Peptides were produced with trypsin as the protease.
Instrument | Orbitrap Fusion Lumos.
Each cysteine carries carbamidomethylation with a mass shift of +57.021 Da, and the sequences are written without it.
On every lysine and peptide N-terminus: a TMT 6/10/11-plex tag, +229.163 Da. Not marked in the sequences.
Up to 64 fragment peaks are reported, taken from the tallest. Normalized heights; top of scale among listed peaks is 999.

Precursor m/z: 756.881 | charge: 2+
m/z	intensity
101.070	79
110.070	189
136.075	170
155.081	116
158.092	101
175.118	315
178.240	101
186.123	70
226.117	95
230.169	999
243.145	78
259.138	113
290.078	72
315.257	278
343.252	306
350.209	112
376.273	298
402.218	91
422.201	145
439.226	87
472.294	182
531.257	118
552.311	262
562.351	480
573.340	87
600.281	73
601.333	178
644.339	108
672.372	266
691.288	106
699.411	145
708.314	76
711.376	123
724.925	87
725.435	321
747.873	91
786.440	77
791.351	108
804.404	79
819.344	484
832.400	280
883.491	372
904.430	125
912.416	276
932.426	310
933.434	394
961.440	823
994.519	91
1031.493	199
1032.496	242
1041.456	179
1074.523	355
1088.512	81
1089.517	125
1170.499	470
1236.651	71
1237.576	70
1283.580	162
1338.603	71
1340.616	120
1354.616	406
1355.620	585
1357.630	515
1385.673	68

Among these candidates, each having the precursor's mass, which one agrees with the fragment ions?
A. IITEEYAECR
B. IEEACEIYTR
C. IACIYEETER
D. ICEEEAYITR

Choose B, IEEACEIYTR. Totals of matched b and y ions: 3 for A, 14 for B, 3 for C and 6 for D.

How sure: 99%
Fragment matches:
136.075 Y immonium
158.092 y(1)-NH3
175.118 y(1)
230.169 tag ion
259.138 y(2)-NH3
315.257 a(1)
343.252 b(1)
422.201 y(3)-NH3
439.226 y(3)
472.294 b(2)
552.311 y(4)
573.340 a(3)
601.333 b(3)
672.372 b(4)
747.873 parent-H2O++
804.404 a(5)
832.400 b(5)
912.416 y(7)
961.440 b(6)
1041.456 y(8)
1074.523 b(7)
1170.499 y(9)
1237.576 b(8)